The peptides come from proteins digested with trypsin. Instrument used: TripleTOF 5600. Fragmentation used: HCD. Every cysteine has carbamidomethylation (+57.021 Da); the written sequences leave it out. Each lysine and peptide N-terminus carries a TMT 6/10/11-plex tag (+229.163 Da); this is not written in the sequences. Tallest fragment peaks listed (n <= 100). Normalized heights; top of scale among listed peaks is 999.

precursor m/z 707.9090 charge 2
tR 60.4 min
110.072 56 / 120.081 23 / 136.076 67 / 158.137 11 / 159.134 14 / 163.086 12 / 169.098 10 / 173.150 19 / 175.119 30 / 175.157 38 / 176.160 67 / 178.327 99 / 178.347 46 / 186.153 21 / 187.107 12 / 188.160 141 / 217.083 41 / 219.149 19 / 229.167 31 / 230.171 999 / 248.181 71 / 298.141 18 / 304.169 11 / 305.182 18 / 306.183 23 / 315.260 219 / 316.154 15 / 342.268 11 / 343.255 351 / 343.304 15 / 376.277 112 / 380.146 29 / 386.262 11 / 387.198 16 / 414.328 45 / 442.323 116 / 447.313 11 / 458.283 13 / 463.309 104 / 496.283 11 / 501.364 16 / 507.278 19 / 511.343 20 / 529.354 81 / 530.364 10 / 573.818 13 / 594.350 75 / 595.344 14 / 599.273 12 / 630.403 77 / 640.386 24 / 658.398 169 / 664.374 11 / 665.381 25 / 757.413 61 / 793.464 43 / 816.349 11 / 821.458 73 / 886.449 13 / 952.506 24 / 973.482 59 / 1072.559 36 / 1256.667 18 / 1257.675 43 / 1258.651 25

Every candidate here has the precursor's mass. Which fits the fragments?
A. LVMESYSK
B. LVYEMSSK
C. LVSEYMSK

C
How many b and y ions match? 7 for A, 7 for B and 13 for C.

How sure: 99%
Fragment matches: Imm-Y = 136.08; internal-VS-18 = 169.10; internal-VS = 187.11; internal-SE = 217.08; tag ion = 230.17; a(1) = 315.26; b(1) = 343.26; y(1) = 376.28; internal-SEY = 380.15; a(2) = 414.33; b(2) = 442.32; y(2) = 463.31; a(3) = 501.36; b(3)-18 = 511.34; b(3) = 529.35; y(3) = 594.35; a(4) = 630.40; b(4)-18 = 640.39; b(4) = 658.40; y(4) = 757.41; a(5) = 793.46; b(5) = 821.46; y(5) = 886.45; b(6) = 952.51; y(6) = 973.48; y(7) = 1072.56